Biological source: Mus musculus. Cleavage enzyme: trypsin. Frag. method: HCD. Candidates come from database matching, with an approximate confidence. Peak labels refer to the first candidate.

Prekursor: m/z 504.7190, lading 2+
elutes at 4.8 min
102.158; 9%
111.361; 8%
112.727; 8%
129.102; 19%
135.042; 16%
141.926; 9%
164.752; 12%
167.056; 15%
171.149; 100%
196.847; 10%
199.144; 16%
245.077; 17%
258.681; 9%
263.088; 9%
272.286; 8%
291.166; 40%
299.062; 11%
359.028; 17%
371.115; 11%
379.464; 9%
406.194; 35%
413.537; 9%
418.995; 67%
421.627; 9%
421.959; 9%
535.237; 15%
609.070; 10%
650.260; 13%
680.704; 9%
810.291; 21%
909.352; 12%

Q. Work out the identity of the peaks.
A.
* 291.17 = y3 +GSK
* 406.19 = y4 +N(+0.98)
* 535.24 = y5 +E
* 650.26 = y6 +D
* 810.29 = y7 +C(+57.02)
* 909.35 = y8 +V
* 199.14 = b2 +VV
* 129.10 = y1-H2O
* 171.15 = a2
* 245.08 = int DE

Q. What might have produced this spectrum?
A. VVC(+57.02)DEN(+0.98)GSK
Conf.: 0.99

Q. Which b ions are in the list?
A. b2.